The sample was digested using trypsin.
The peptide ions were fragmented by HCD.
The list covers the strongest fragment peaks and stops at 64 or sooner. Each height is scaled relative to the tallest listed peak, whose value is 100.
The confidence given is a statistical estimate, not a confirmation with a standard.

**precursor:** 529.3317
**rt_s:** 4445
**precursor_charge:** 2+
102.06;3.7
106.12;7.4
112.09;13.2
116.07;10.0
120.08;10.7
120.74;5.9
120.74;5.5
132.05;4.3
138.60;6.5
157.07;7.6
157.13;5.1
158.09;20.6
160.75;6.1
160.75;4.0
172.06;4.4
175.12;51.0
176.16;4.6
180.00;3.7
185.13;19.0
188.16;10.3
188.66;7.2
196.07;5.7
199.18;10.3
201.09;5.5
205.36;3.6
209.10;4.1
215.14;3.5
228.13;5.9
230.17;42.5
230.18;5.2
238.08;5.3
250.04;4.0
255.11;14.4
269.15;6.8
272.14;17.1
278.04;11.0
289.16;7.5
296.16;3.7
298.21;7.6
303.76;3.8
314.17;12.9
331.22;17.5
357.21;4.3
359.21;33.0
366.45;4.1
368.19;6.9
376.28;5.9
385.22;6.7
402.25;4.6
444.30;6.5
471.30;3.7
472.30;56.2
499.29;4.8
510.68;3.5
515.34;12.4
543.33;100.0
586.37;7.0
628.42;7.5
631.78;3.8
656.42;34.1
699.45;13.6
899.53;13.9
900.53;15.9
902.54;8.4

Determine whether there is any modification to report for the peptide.
Yes, this peptide carries a TMT 6/10/11-plex tag on the N-terminus.

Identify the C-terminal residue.
That is arginine (R).

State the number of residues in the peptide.
Residue count: 7.

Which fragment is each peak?
175.12 -> y1, 289.16 -> y2, 402.25 -> y3, 586.37 -> y5, 699.45 -> y6, 359.21 -> b1, 472.30 -> b2, 543.33 -> b3, 656.42 -> b4, 158.09 -> y1-NH3, 272.14 -> y2-NH3, 385.22 -> y3-NH3, 331.22 -> a1, 444.30 -> a2, 628.42 -> a4, 157.13 -> internal LA-CO, 185.13 -> internal LA, 228.13 -> internal LN, 298.21 -> internal LAL, 102.06 -> immonium E, 112.09 -> immonium R-NH3, 230.17 -> cleaved tag

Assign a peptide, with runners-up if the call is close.
[TMT6plex]-ELALLNR
Certainty: 0.99

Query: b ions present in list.
b1, b2, b3 and b4.

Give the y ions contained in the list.
y1, y2, y3, y5 and y6.

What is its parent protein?
BcDNA.LD26519 (dbr, Q9V474), residues 892 to 898.